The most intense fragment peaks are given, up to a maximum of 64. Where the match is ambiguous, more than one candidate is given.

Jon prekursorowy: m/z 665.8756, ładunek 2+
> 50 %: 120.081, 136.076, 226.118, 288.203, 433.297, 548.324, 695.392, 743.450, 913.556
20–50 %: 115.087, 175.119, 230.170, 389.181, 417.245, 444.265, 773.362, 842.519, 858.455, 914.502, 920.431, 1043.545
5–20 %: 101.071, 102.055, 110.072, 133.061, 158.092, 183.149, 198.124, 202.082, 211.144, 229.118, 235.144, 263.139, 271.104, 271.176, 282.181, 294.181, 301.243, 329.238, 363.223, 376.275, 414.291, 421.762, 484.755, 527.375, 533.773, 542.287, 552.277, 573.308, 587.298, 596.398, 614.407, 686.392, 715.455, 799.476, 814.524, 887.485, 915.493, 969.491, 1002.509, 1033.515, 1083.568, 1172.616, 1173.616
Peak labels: y1+ = 175.119, y2+ = 288.203, y3+ = 417.245, y7+ = 887.485, y8+ = 1002.509, b1+ = 329.238, b2+ = 444.265, b3+ = 573.308, b4+ = 686.392, b5+ = 799.476, b6+ = 914.502, b7+ = 1043.545, y1-NH3+ = 158.092, y2-NH3+ = 271.176, a1+ = 301.243, immonium E = 102.055, intact tag = 230.170
Peptide: (+229.16)-VDEIIDELR
How sure: confident
Competing matches: none in contention
Modified residues: a TMT 6/10/11-plex tag on the N-terminus
Chemical formula: C55[13C]4H100N13[15N]O20
Calculated mass: 1329.7343 Da
Bond coverage: 8 of 8
Protein match: NADH-quinone oxidoreductase subunit NuoE (nuoE, A0A6P1ZG15)
Species: Oceanidesulfovibrio marinus
Measured neutral mass: 1329.737 Da
Residues whose order the peaks leave open: none

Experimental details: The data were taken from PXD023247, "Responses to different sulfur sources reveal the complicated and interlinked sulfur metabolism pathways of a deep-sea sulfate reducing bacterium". The sample was taken from Oceanidesulfovibrio marinus. The sample: run type: fraction series; strain: CS1; material: cells. Proteins were proteolysed with trypsin. Instrument: Q Exactive Plus (fragmentation by HCD).